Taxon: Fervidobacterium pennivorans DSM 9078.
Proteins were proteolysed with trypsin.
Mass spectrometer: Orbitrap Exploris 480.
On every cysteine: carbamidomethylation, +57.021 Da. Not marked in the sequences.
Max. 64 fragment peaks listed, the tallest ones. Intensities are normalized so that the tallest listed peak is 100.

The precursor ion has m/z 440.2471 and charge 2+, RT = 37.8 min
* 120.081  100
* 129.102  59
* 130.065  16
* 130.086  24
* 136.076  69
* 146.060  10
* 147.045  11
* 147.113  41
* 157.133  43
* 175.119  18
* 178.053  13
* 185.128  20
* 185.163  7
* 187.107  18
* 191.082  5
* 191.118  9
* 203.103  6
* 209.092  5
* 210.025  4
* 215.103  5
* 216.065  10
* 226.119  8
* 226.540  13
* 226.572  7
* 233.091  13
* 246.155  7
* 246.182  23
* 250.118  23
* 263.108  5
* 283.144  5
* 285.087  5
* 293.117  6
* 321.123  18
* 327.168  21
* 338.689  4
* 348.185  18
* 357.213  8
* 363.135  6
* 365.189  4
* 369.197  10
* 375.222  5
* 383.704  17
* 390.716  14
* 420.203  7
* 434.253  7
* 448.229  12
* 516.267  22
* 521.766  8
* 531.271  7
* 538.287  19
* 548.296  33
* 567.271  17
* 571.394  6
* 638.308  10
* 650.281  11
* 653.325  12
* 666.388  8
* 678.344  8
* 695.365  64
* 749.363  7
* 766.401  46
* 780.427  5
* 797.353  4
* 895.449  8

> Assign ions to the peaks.
147.113 → y1 +K
434.253 → y3 +MR
548.296 → y4 +N
695.365 → y5 +F
348.185 → y5++
766.401 → y6 +A
383.704 → y6++
185.128 → b2 +LA
129.102 → y1-H2O
130.086 → y1-NH3
531.271 → y4-NH3
678.344 → y5-NH3
157.133 → a2
120.081 → immonium F

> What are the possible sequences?
#1 LAFNMRK: 99%

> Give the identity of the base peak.
The signal at m/z 120.081 corresponds to immonium F, namely the immonium ion of phenylalanine.

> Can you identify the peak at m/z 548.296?
m/z: 548.296 | Ion: y4 | Description: the last 4 residues (NMRK), charge 1+